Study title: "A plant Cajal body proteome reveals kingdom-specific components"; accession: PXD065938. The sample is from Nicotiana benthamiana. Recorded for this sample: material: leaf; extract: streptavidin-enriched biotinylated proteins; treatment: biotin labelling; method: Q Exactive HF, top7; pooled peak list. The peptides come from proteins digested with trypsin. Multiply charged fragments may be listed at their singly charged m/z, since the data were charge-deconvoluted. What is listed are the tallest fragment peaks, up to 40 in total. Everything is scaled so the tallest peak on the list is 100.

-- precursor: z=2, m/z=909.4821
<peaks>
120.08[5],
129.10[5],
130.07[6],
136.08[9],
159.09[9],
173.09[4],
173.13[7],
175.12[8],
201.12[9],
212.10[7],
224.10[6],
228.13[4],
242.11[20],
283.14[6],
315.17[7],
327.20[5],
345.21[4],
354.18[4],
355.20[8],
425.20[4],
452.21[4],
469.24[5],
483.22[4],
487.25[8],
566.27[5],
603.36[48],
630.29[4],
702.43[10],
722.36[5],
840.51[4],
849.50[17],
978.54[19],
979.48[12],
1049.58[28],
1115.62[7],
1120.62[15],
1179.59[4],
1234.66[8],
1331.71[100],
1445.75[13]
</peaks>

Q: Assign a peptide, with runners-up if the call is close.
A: ATSLNPNAAEFVPFALR (very high, 99%)

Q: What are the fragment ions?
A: imm(F) at 120.08, b2 at 173.09, internal SL-CO at 173.13, y1 at 175.12, internal SL at 201.12, internal NP at 212.10, internal LN at 228.13, b3-H2O at 242.11, internal PNA at 283.14, internal SLN at 315.17, internal PNAA at 354.18, b4-H2O at 355.20, b5-H2O at 469.24, internal PNAAE at 483.22, b5 at 487.25, y5 at 603.36, internal PNAAEF at 630.29, y6 at 702.43, y7 at 849.50, y8 at 978.54, y9 at 1049.58, y10 at 1120.62, y11 at 1234.66, y12 at 1331.71, y13 at 1445.75